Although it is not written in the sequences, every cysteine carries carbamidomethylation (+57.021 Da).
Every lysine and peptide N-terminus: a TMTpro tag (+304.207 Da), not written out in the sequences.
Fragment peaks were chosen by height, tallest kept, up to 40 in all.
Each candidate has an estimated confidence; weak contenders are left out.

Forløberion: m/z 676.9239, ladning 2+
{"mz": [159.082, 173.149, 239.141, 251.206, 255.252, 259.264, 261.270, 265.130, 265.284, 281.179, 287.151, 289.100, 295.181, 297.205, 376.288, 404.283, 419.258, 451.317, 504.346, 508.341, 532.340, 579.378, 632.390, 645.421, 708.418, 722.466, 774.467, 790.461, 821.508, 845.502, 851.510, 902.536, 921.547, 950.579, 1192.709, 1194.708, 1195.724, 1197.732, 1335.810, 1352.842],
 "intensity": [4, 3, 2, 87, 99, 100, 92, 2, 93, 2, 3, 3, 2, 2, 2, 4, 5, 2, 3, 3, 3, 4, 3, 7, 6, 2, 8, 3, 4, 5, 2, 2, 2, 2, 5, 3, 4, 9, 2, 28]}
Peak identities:
* 451.32 = y1+ +K
* 508.34 = y2+ +G
* 579.38 = y3+ +A
* 708.42 = y4+ +E
* 821.51 = y5+ +L
* 419.26 = b1+ +N
* 532.34 = b2+ +L
* 645.42 = b3+ +L
* 774.47 = b4+ +E
* 845.50 = b5+ +A
* 902.54 = b6+ +G
* 504.35 = a2+
* 1352.84 = p+
Peptide: NLLEAGK (high, 90%)
PTMs: only the fixed ones
Elemental formula: C48[13C]14H107N11[15N]4O17
Error: +0.9 ppm
Intensity explained: 13%
Bonds covered: 6 of 6
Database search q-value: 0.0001
Neutral mass: 1351.833 Da
Residues whose order the peaks leave open: none

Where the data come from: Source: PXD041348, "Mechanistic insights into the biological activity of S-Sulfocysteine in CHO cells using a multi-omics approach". The sample under study is from Cricetulus griseus. Proteolysis: trypsin. Spectra from timsTOF Pro.